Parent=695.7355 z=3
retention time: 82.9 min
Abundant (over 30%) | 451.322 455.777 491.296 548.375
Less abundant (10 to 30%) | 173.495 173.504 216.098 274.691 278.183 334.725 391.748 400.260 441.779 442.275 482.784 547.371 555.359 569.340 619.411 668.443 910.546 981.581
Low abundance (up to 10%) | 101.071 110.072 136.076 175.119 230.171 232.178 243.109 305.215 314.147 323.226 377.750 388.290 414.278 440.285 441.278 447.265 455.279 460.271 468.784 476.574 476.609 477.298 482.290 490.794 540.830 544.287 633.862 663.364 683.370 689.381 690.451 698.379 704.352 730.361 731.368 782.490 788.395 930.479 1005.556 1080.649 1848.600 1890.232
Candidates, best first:
1. [TMTpro]-HLLNQAVGEEAAPK[TMTpro] (confidence 99%)
Precursor mass error: -1.4 ppm
Bonds covered: 13 of 13
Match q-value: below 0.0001
Residues the ladder does not order: none
Fragment matches: 101.071 (Q immonium); 110.072 (H immonium); 243.109 (internal-NQ); 274.691 (y(2)^2); 278.183 (b(2)^2); 305.215 (intact tag); 314.147 (internal-NQA); 334.725 (b(3)^2); 391.748 (b(4)^2); 414.278 (a(1)); 442.275 (b(1)); 447.265 (b(5)-17^2); 451.322 (y(1)); 455.777 (b(5)^2); 482.290 (b(6)-18^2); 482.784 (b(6)-17^2); 491.296 (b(6)^2); 540.830 (b(7)^2); 548.375 (y(2)); 555.359 (b(2)); 569.340 (b(8)^2); 619.411 (y(3)); 633.862 (b(9)^2); 668.443 (b(3)); 689.381 (b(10)-18^2); 690.451 (y(4)); 698.379 (b(10)^2); 782.490 (b(4)); 910.546 (b(5)); 981.581 (b(6)); 1005.556 (y(7)); 1080.649 (b(7))

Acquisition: The material is from Mus musculus. Digestion of the proteins employed trypsin. Spectra were recorded on Orbitrap Fusion using HCD fragmentation.